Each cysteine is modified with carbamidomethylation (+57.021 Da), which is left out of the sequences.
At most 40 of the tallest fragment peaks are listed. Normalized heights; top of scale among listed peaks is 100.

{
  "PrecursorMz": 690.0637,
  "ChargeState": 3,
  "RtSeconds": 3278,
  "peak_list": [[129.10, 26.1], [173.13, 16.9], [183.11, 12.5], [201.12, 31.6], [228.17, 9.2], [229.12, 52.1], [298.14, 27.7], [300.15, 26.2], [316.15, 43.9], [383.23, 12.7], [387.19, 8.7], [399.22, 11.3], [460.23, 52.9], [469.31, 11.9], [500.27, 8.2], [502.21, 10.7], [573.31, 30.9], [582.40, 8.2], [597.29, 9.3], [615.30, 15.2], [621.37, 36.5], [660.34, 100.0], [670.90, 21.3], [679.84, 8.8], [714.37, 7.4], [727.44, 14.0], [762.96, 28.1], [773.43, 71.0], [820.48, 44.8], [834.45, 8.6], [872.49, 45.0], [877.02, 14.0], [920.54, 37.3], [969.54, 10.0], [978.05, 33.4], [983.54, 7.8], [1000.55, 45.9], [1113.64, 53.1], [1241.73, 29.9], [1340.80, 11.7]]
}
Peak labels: a2 (201.12), int. VK (228.17), b2 (229.12), b3-H2O (298.14), int. LDA (300.15), b3 (316.15), int. SLDA (387.19), int. DALV (399.22), y4 (460.23), int. VKLQ (469.31), y5 (573.31), b6-H2O (597.29), b6 (615.30), y11++ (621.37), y6 (660.34), y12++ (670.90), y13++ (727.44), y14++ (762.96), y7 (773.43), y15++ (820.48), y8 (872.49), y16++ (877.02), y17++ (920.54), y18-NH3++ (969.54), y18++ (978.05), y9-NH3 (983.54), y9 (1000.55), y10 (1113.64), y11 (1241.73), y12 (1340.80)
Rank 1: IDSLDALVKLQVLSLGNNR [very strong, 99%]
Calculated monoisotopic mass: 2067.1688 Da
Error: +0.2 ppm
Matched intensity: 89%
Backbone bonds with an ion: 15 of 18

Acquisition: Recorded for this sample: run type: standard. Peptides were fragmented with HCD. These are synthetic peptides, not a digest.